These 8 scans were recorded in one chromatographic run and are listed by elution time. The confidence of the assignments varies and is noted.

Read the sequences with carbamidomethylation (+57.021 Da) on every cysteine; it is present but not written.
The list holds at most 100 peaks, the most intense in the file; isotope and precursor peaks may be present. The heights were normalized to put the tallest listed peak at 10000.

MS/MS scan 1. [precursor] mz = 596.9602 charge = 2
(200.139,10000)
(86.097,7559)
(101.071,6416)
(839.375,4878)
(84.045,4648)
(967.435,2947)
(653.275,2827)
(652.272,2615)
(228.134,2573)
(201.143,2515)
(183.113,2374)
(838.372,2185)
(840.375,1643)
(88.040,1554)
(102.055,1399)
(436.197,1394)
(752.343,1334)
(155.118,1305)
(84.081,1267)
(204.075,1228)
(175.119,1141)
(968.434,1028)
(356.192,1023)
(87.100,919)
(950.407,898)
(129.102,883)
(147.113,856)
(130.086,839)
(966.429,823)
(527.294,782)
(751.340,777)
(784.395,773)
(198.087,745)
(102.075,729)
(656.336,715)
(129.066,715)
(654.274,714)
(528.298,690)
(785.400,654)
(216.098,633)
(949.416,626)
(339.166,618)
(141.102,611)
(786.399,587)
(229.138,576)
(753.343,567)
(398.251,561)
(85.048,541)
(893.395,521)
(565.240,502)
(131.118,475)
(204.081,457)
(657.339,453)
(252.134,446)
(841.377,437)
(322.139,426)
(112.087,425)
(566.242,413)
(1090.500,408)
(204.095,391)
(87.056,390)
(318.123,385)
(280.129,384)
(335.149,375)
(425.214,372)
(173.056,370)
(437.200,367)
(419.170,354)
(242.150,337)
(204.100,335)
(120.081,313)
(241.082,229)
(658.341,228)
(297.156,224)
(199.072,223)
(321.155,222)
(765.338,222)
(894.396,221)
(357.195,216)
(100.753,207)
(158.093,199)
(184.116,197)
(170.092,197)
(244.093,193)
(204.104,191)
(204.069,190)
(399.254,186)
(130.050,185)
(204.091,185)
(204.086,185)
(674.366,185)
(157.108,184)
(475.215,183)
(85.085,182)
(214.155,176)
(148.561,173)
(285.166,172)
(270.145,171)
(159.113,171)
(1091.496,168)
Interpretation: unknown

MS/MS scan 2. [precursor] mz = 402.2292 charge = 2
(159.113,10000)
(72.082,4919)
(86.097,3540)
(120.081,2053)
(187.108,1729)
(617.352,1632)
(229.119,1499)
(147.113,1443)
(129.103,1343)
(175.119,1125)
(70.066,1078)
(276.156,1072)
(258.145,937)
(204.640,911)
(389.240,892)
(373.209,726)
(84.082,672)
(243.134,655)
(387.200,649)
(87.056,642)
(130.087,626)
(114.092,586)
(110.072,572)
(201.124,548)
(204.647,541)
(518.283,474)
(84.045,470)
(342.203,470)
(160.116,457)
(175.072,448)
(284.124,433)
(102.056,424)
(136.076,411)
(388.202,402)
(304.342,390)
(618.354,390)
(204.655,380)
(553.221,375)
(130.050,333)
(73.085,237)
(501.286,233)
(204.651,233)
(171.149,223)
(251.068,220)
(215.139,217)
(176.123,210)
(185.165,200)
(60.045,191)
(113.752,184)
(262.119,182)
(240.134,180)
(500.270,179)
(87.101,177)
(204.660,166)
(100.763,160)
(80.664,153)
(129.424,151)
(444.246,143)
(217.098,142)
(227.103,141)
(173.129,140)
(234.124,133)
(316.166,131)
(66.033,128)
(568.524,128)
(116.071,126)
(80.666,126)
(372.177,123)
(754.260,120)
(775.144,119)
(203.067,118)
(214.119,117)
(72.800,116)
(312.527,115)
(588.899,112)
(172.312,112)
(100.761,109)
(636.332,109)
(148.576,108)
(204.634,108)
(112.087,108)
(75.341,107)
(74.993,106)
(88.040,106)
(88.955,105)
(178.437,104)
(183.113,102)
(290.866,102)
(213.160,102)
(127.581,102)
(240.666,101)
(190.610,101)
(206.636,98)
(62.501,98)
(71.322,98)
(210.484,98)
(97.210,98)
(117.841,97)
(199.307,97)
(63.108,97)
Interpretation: SVVEIEK (medium)
Assigned peaks:
| m/z | ion |
|---|---|
| 147.113 | y1 |
| 276.156 | y2 |
| 389.240 | y3 |
| 518.283 | y4 |
| 617.352 | y5 |
| 187.108 | b2 |
| 129.103 | y1-18 |
| 130.087 | y1-17 |
| 258.145 | y2-18 |
| 500.270 | y4-18 |
| 60.045 | a1 |
| 159.113 | a2 |
| 201.124 | VE-28 internal |
| 215.139 | EI-28 internal |
| 229.119 | VE internal |
| 243.134 | EI internal |
| 342.203 | VEI internal |
| 372.177 | EIE internal |
| 72.082 | imm. V |
| 84.045 | imm. E-18 |
| 84.082 | imm. K-17 |
| 86.097 | imm. L/I |
| 102.056 | imm. E |
| 73.085 | imm. V M+1 |
| 87.101 | imm. L/I M+1 |
| 160.116 | a2 M+1 |
| 618.354 | y5 M+1 |

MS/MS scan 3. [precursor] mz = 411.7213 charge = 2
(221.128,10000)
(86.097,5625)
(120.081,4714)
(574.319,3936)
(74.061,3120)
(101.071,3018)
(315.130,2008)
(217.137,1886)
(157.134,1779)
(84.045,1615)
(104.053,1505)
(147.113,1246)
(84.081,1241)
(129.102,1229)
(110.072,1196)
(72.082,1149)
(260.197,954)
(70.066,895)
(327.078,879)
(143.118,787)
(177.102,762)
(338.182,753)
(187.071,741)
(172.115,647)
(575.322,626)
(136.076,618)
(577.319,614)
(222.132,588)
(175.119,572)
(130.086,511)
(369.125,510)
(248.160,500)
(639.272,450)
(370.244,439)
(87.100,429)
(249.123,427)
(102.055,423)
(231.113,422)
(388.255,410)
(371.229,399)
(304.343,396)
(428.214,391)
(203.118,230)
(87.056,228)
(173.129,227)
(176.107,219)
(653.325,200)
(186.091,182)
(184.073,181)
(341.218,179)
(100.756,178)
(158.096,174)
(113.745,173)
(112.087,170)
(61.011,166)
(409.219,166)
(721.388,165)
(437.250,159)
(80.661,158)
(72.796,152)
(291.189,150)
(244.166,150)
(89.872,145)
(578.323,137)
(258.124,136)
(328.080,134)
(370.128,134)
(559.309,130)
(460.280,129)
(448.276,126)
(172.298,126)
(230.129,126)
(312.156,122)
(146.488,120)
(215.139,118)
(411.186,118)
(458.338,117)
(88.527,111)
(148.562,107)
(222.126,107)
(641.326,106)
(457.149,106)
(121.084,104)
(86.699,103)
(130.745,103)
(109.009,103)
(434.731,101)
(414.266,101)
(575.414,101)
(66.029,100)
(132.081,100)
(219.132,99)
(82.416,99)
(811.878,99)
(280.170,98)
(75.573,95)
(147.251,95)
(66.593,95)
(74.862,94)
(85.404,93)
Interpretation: TFGEQLK (medium)
Assigned peaks:
| m/z | ion |
|---|---|
| 147.113 | y1 |
| 260.197 | y2 |
| 388.255 | y3 |
| 574.319 | y5 |
| 721.388 | y6 |
| 249.123 | b2 |
| 129.102 | y1-18 |
| 130.086 | y1-17 |
| 370.244 | y3-18 |
| 371.229 | y3-17 |
| 231.113 | b2-18 |
| 74.061 | a1 |
| 221.128 | a2 |
| 187.071 | GE internal |
| 315.130 | GEQ internal |
| 428.214 | GEQL internal |
| 84.045 | imm. E-18 |
| 84.081 | imm. K-17 |
| 86.097 | imm. L/I |
| 101.071 | imm. Q |
| 102.055 | imm. E |
| 120.081 | imm. F |
| 87.100 | imm. L/I M+1 |
| 121.084 | imm. F M+1 |
| 222.132 | a2 M+1 |
| 575.322 | y5 M+1 |

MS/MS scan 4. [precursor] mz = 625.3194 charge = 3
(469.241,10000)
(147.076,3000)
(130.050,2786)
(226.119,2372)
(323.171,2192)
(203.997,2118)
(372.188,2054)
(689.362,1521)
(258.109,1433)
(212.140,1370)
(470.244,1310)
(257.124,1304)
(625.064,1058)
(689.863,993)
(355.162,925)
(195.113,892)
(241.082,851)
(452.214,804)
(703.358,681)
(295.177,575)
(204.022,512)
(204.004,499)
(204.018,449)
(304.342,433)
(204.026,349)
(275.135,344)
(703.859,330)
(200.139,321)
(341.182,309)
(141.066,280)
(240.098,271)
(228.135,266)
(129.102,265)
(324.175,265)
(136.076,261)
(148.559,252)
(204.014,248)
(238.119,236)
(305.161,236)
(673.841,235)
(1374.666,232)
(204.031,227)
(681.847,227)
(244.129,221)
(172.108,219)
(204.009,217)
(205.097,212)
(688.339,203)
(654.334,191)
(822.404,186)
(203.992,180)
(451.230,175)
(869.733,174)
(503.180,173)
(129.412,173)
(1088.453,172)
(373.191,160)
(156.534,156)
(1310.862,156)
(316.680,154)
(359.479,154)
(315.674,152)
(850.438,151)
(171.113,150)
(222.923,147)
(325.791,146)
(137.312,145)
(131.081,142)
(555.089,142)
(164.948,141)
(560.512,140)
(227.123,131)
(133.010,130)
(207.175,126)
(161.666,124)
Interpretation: no reliable match

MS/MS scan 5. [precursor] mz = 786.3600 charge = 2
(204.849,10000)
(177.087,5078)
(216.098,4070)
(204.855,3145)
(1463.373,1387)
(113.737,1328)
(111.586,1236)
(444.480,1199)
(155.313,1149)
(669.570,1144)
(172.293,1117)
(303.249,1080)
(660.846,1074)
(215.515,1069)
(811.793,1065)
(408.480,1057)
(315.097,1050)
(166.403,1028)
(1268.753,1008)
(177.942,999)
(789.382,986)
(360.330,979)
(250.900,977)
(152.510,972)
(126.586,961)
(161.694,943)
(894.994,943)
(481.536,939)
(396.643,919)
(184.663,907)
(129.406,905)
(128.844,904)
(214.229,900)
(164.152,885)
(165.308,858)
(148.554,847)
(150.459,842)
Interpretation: no peptide assigned

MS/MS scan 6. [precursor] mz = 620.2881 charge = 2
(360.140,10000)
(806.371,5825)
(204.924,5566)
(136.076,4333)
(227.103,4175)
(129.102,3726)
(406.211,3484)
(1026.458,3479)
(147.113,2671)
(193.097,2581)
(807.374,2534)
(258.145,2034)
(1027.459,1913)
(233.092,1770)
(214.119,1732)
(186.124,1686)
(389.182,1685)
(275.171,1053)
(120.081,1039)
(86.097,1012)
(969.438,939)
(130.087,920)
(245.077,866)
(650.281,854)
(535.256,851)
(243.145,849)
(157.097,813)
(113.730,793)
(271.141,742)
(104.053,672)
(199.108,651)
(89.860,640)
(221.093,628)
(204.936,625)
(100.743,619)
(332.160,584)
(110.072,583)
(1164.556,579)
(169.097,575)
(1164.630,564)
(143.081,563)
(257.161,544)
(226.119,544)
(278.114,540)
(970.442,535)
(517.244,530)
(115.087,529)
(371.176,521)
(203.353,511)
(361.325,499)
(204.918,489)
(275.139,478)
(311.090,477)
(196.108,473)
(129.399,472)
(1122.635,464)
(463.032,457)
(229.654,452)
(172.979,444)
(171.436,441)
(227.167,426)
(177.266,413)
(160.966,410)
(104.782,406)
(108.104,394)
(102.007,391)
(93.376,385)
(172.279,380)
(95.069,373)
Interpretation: no peptide assigned

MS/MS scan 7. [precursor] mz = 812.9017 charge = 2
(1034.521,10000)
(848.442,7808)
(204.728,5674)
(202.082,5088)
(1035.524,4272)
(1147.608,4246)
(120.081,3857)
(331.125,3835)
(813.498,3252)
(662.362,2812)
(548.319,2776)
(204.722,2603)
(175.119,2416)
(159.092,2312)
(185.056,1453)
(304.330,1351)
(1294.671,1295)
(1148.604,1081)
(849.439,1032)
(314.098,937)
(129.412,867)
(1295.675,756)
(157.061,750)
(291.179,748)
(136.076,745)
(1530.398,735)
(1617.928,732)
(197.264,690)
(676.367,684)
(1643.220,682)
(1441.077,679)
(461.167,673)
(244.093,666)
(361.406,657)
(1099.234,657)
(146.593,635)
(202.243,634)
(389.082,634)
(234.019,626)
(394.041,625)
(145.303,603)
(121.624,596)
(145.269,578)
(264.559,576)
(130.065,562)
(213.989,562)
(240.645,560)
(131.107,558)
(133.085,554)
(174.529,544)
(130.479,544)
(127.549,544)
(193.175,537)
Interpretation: unknown

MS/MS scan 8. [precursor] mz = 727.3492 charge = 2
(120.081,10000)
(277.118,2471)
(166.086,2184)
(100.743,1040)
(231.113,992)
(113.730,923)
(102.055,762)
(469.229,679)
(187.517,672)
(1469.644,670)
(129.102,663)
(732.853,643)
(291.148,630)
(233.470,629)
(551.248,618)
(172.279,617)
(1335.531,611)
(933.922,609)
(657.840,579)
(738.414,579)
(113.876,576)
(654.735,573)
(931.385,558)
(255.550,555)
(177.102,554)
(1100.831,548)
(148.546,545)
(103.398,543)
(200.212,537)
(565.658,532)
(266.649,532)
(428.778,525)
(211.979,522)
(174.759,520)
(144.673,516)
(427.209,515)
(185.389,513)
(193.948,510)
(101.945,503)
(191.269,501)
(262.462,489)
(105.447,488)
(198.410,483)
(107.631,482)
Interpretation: not identified

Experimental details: Peptides were generated by digestion with trypsin. Tandem mass spectra were obtained on Q Exactive.